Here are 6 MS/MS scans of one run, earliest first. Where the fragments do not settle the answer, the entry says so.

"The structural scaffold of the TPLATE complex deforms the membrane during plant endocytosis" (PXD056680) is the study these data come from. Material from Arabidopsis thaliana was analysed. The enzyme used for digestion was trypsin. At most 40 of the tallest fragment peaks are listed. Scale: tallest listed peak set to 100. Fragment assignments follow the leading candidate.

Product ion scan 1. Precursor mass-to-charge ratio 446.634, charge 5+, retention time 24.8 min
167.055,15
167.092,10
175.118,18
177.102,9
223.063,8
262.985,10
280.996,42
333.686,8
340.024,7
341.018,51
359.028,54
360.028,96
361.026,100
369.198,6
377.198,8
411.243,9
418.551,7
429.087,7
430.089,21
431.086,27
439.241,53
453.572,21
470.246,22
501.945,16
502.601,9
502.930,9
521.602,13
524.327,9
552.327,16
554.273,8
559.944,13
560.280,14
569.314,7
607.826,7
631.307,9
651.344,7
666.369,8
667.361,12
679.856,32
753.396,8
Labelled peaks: 175.12 y1 | 369.20 y3 | 470.25 y4 | 569.31 y5 | 666.37 y6 | 333.69 y6^2 | 753.40 y7 | 377.20 y7^2 | 607.83 y11^2 | 651.34 y12^2 | 679.86 y13^2 | 453.57 y13^3 | 502.60 y14^3 | 521.60 y15^3 | 559.94 y16^3 | 439.24 b5 | 552.33 b6 | 667.36 b7 | 554.27 b17^3 | 411.24 a5 | 524.33 a6 | 560.28 y16^3 iso1
Candidates:
  RPAGGLN(+0.98)GFGSHRPASPVTHGR (good, 95%)
Theoretical neutral mass: 2228.1311 Da

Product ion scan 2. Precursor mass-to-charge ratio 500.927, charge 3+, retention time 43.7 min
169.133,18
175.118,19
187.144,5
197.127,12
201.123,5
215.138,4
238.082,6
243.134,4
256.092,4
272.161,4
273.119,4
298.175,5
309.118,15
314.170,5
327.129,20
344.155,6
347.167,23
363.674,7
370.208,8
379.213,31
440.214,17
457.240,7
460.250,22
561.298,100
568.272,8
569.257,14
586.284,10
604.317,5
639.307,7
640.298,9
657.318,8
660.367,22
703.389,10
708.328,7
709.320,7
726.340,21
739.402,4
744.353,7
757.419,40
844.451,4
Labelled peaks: 175.12 y1 | 347.17 y3 | 460.25 y4 | 561.30 y5 | 660.37 y6 | 757.42 y7 | 379.21 y7^2 | 844.45 y8 | 273.12 b2 | 344.16 b3 | 457.24 b4 | 586.28 b5 | 657.32 b6 | 744.35 b7 | 739.40 y7-H2O | 370.21 y7-H2O^2 | 256.09 b2-NH3 | 327.13 b3-NH3 | 440.21 b4-NH3 | 568.27 b5-H2O | 569.26 b5-NH3 | 639.31 b6-H2O | 640.30 b6-NH3 | 726.34 b7-H2O | 169.13 int. PV-CO | 187.14 int. TI-CO | 197.13 int. PV | 201.12 int. VT | 215.14 int. TI | 243.13 int. LE | 272.16 int. SAL | 298.18 int. PVT | 314.17 int. ALE
Candidates:
  (+57.02)-QSALEASPVTIGDR (fair, 65%)

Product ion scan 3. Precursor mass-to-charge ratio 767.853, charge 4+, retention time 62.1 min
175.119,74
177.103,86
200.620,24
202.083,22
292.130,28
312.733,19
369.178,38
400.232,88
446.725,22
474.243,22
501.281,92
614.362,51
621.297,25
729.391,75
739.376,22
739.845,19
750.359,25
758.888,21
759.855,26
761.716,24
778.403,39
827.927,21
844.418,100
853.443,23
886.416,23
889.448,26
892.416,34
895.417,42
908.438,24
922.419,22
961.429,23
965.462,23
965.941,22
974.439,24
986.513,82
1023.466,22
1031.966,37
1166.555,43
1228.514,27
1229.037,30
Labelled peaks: 175.12 y1 | 400.23 y3 | 200.62 y3^2 | 501.28 y4 | 614.36 y5 | 729.39 y6 | 844.42 y7 | 292.13 b2 | 621.30 b5 | 895.42 b15^2 | 974.44 b17^2 | 474.24 b4-H2O | 886.42 b15-H2O^2 | 922.42 b16-NH3^2 | 965.94 b17-NH3^2 | 177.10 a1 | 202.08 int. NS
Candidates:
  (+57.02)-FSSLEKPQFDHQNSSASNYDDLTPQR (speculative, 35%)

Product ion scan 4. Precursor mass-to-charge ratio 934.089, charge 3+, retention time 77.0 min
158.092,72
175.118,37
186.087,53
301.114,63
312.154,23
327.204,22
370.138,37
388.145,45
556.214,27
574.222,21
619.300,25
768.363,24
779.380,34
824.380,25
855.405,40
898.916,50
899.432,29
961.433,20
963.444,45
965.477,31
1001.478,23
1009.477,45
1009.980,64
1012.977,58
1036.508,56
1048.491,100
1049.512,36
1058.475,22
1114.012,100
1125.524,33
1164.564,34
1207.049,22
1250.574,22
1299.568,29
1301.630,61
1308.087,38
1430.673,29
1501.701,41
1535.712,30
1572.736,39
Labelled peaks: 175.12 y1 | 779.38 y7 | 965.48 y9 | 1036.51 y10 | 1164.56 y11 | 1301.63 y12 | 1430.67 y13 | 1501.70 y14 | 1572.74 y15 | 855.41 y16^2 | 898.92 y17^2 | 963.44 y18^2 | 1012.98 y19^2 | 1048.49 y20^2 | 1114.01 y21^2 | 1207.05 y22^2 | 1250.57 y23^2 | 1308.09 y24^2 | 186.09 b2 | 301.11 b3 | 388.15 b4 | 574.22 b5 | 1299.57 y24-NH3^2 | 370.14 b4-H2O | 556.21 b5-H2O | 158.09 a2
Candidates:
  (+57.02)-GADSWMAVESHAAEHQASVNAFSNAR (fair, 75%)

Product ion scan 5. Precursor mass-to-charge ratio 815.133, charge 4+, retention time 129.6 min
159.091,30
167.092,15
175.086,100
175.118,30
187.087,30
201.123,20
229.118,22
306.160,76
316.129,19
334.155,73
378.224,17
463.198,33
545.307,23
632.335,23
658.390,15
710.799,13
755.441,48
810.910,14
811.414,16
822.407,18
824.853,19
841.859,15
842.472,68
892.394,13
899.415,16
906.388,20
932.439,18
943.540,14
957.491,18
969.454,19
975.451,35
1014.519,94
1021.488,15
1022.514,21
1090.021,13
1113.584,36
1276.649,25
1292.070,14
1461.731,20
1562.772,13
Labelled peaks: 175.12 y1 | 545.31 y4 | 658.39 y5 | 755.44 y6 | 378.22 y6^2 | 842.47 y7 | 957.49 y8 | 1014.52 y9 | 1113.58 y10 | 1276.65 y11 | 1461.73 y13 | 1562.77 y14 | 1021.49 y18^2 | 1090.02 y19^2 | 1292.07 y22^2 | 899.42 y23^3 | 932.44 y24^3 | 975.45 y25^3 | 334.16 b2 | 463.20 b3 | 306.16 a2 | 201.12 int. EV-CO | 229.12 int. EV | 316.13 int. WE | 159.09 immonium W
Candidates:
  FWEVIC(+57.02)DEHGIDH(+57.02)TGQYVGDSPLQLER (tentative, 55%)
  FWEVIC(+57.02)DEH(+57.02)GIDHTGQYVGDSPLQLER (speculative, 10%)
  FWEVIC(+57.02)DEHGID(+57.02)HTGQYVGDSPLQLER (speculative, 5%)

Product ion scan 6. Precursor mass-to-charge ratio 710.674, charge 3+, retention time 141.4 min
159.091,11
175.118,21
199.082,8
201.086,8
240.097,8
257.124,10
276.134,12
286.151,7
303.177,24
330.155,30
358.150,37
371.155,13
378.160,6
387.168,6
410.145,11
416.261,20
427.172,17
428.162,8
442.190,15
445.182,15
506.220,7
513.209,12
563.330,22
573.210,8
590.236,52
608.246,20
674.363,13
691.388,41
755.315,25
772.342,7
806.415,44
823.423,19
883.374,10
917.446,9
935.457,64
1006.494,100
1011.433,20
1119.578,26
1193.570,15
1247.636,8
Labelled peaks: 175.12 y1 | 303.18 y2 | 416.26 y3 | 563.33 y4 | 691.39 y5 | 806.42 y6 | 935.46 y7 | 1006.49 y8 | 1119.58 y9 | 1247.64 y10 | 358.15 b2 | 445.18 b3 | 608.25 b4 | 755.32 b5 | 883.37 b6 | 1011.43 b7 | 286.15 y2-NH3 | 674.36 y5-NH3 | 917.45 y7-H2O | 427.17 b3-H2O | 590.24 b4-H2O | 330.16 a2 | 201.09 int. AE | 257.12 int. QQ | 276.13 int. FQ | 159.09 immonium W
Candidates:
  (+57.02)-NWSYFQQLAEDQFIQR (fair, 75%)